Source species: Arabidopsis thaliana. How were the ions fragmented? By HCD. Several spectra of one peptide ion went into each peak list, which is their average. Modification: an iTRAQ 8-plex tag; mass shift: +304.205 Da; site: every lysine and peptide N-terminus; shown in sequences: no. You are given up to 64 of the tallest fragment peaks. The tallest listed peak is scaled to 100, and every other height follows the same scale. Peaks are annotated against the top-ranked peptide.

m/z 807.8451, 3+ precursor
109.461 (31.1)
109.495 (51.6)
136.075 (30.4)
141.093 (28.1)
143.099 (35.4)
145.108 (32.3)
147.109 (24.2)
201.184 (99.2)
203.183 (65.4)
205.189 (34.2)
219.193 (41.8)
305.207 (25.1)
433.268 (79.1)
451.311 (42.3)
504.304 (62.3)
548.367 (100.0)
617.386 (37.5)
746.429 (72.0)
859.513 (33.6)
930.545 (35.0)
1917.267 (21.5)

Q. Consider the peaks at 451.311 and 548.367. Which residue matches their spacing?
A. With a residue mass of 97.053, proline (P) matches the gap of 97.056.

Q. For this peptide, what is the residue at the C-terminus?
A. K (lysine).

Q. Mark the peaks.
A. 305.21 cleaved tag, 433.27 b1, 451.31 y1, 504.30 b2, 548.37 y2, 617.39 b3, 746.43 b4, 859.51 b5, 930.55 b6

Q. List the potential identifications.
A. QAIELAVDILAKPK (very high)

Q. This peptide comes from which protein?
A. Cystine lyase CORI3 (CORI3, Q9SUR6), residues 111 to 124.

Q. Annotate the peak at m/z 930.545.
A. Ion b6 is the peak at m/z 930.545: the first 6 residues (QAIELA), charge 1+.